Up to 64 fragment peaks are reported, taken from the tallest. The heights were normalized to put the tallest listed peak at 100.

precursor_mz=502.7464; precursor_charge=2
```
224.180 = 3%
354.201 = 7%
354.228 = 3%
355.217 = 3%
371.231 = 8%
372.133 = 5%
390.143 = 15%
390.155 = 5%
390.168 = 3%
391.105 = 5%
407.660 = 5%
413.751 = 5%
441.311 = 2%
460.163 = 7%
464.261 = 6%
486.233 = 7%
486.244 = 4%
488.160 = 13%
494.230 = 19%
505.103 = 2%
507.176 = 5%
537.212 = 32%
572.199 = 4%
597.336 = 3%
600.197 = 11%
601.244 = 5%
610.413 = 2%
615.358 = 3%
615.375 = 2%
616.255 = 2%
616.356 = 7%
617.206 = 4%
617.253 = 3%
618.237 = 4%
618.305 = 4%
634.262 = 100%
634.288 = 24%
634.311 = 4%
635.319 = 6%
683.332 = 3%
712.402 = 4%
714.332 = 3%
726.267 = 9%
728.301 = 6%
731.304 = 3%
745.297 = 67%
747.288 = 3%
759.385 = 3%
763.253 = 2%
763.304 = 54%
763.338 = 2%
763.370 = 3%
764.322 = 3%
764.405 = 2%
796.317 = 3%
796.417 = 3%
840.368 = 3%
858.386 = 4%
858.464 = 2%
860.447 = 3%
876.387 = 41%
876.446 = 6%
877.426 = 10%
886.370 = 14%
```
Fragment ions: y4 (634.262), y5-H2O (745.297), y5 (763.304), y6 (876.387), y3 (537.212), prec-NH3(2+) (494.230), y2 (390.143), internal-PFY(ph) (488.160), b3 (371.231), b3-NH3 (354.201), y2-H2O (372.133), internal-FY(ph) (391.105), internal-EPFY(ph) (617.206), b6 (858.386), b5 (615.358), b6-H2O (840.368), b5-H2O (597.336), y4-H2O (616.255)
Peptide call: KIEPFY(ph)K [confident]
Modified residues: phosphorylation on Y6
Chemical formula: C46H70N9O14P
Monoisotopic mass: 1003.4780 Da
Share of listed intensity explained: 63%
Bonds covered: 6 of 6
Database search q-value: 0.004
Source protein: Transducin beta-like protein 3 (TBL3, Q12788)
Residues: 20-26
Protein's organism: Homo sapiens
Measured neutral mass: 1003.478 Da

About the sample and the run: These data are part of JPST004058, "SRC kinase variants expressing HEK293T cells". The sample was prepared from Homo sapiens. Conditions of this sample: strain: HEK293T; material: cell lysate; extract: TiO2 phosphopeptide enrichment. The digest was prepared with trypsin.